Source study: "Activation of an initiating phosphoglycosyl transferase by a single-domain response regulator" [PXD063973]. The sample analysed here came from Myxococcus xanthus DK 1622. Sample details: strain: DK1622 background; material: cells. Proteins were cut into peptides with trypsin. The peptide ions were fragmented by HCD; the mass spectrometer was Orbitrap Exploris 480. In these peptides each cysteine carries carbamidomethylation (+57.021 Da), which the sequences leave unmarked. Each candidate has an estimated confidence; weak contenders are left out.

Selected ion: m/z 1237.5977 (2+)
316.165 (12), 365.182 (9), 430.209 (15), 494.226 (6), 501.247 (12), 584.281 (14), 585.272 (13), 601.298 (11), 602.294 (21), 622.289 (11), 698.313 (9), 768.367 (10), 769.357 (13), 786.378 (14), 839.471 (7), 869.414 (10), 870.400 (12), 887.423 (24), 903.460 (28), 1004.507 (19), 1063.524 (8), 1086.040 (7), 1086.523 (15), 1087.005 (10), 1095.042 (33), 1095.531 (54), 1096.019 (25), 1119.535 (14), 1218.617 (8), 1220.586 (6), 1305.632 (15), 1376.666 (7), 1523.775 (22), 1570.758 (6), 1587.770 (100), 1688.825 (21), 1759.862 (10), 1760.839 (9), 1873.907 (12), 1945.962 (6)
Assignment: EGVPFANATPNASVDTPALQEM[Oxidation]AK, probability 0.99
PTMs: oxidation on M22
Molecular formula: C106H168N28O38S
Theoretical neutral mass: 2473.1795 Da
Backbone bonds with an ion: 14 of 23
Protein match: Myo-inositol-1-phosphate synthase (MXAN_0452, Q1DF51)
Position in protein: 211-234
Organism: Myxococcus xanthus
Neutral mass: 2473.181 Da
Fragment annotation:
316.165 12 int. PFA
365.182 9 y3
430.209 15 int. PFAN
494.226 6 y4
501.247 12 int. PFANA
584.281 14 none
585.272 13 none
601.298 11 b6
602.294 21 int. PFANAT
622.289 11 y5
698.313 9 b7-NH3
768.367 10 b8-H2O
769.357 13 b8-NH3
786.378 14 b8
839.471 7 none
869.414 10 b9-H2O
870.400 12 b9-NH3
887.423 24 b9
903.460 28 y8
1004.507 19 y9
1063.524 8 none
1086.040 7 y21-H2O^2+
1086.523 15 y21-NH3^2+
1087.005 10 none
1095.042 33 y21^2+
1095.531 54 none
1096.019 25 none
1119.535 14 y10
1218.617 8 y11
1220.586 6 none
1305.632 15 y12
1376.666 7 y13
1523.775 22 y15-CH4SO
1570.758 6 y15-NH3
1587.770 100 y15
1688.825 21 y16
1759.862 10 y17
1760.839 9 none
1873.907 12 y18
1945.962 6 none